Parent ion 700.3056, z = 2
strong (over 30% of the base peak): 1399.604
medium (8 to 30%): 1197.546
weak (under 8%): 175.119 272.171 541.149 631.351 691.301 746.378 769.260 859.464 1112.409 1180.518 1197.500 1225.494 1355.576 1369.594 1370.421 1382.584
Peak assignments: y1 = 175.119 | y5 = 631.351 | y6 = 746.378 | y7 = 859.464 | b5 = 541.149 | b7 = 769.260 | b10 = 1112.409 | b11 = 1225.494 | a11 = 1197.500 | parent-H2O²⁺ = 691.301 | parent = 1399.604
ID: SDNSDLDNTQIR and a sodium ion in place of a proton (+21.982 Da), position not fixed by the fragments (prob. 0.40)
Precursor neutral mass: 1398.597 Da

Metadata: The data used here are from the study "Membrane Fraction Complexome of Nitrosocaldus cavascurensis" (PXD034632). The sample was prepared from Candidatus Nitrosocaldus cavascurensis. Conditions of this sample: material: cell membrane fraction; medium: freshwater medium with 1 mM ammonium chloride and 1 mM pyruvate; setting: bioreactor batch culture at 68 °C, pH 7.0; extract: n-dodecyl-beta-D-maltoside solubilized membrane proteins, blue-native PAGE gel bands. Digested with trypsin. Instrument used: Q Exactive HF. Fragment m/z values are singly charged equivalents where a charge could be assigned, and as recorded otherwise.